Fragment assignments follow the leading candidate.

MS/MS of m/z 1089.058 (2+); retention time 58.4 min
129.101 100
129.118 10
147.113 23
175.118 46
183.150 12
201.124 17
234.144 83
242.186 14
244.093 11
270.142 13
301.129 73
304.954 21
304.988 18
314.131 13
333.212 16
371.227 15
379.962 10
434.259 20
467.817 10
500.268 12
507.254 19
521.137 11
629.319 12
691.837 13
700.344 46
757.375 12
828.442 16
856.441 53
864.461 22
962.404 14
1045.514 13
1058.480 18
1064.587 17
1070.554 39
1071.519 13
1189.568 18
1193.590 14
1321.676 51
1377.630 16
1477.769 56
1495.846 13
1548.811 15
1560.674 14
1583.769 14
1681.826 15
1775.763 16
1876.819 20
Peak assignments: 147.113: y1; 234.144: y2; 333.212: y3; 434.259: y4; 864.461: y8; 1064.587: y10; 1321.676: y12; 1477.769: y14; 1548.811: y15; 242.186: b2; 371.227: b3; 500.268: b4; 629.319: b5; 700.344: b6; 757.375: b7; 856.441: b8; 129.101: y1-H2O; 691.837: b13-H2O++; 828.442: a8; 201.124: internal SL
Peptide matches:
#1 KLEEEAGVQESLSLTETVSK [0.99]
Modifications: none
Chemical formula: C92H157N23O37
Calculated mass: 2176.1111 Da
Bond coverage: 13 of 19
Source protein: Actin-histidine N-methyltransferase (Setd3, Q91WC0)
Species: Mus musculus
Observed mass: 2176.101 Da
Stretches of unproven order: K1-L2, Q9-E10, S11-L12, S13-E16

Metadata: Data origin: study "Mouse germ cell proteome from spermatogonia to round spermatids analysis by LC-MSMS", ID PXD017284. Sample organism: Mus musculus. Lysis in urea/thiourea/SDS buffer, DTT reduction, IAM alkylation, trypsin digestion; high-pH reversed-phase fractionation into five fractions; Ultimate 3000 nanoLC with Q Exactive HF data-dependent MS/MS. Experimental condition: material: male germ cells; fraction: fraction 1. Cleavage enzyme: trypsin. The peptide ions were fragmented by HCD; the mass spectrometer was Q Exactive HF.